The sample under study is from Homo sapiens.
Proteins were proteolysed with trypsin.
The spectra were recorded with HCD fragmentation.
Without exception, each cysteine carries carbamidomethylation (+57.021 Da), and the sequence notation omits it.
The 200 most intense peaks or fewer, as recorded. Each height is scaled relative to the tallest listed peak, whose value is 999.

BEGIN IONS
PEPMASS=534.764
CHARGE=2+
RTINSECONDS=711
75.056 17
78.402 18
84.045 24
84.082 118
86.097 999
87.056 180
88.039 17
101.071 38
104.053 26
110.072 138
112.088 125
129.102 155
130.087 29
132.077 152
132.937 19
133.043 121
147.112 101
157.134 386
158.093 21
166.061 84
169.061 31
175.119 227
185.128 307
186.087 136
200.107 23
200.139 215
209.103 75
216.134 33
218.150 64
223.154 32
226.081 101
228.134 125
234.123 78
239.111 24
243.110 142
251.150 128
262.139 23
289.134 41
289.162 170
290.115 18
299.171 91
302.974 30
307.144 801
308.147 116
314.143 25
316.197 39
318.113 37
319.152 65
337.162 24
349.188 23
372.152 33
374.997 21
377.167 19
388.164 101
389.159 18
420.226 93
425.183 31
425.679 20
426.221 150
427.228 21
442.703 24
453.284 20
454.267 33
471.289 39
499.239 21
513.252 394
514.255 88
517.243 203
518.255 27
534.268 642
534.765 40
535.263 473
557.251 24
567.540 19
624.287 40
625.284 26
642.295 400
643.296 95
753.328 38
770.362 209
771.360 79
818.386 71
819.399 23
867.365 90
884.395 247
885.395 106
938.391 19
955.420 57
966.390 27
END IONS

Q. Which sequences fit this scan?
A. LANQESHNR, confident

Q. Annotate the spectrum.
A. y1+ at 175.119, y2+ at 289.162, y3+ at 426.221, y4+ at 513.252, y5+ at 642.295, y6+ at 770.362, y7+ at 884.395, y7++ at 442.703, b2+ at 185.128, b3+ at 299.171, y1-NH3+ at 158.093, y5-H2O+ at 624.287, y6-NH3+ at 753.328, y6-NH3++ at 377.167, y7-NH3+ at 867.365, a2+ at 157.134, precursor++ at 534.765, internal AN at 186.087, internal NQ at 243.110, internal NQE at 372.152, imm. E-H2O at 84.045, imm. L/I at 86.097, imm. N at 87.056, imm. Q at 101.071, imm. H at 110.072, imm. R-NH3 at 112.088, y3+ isotope at 427.228, y4+ isotope at 514.255, y5+ isotope at 643.296, y6+ isotope at 771.360, y7+ isotope at 885.395

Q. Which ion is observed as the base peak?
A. The ion at m/z 86.097 is imm. L/I, corresponding to the immonium ion of leucine or isoleucine.

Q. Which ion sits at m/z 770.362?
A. The annotation at m/z 770.362 is y6+, which stands for the last 6 residues (QESHNR), charge 1+.

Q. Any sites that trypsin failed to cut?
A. It has none.

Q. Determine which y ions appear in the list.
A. y1, y2, y3, y4, y5, y6 and y7.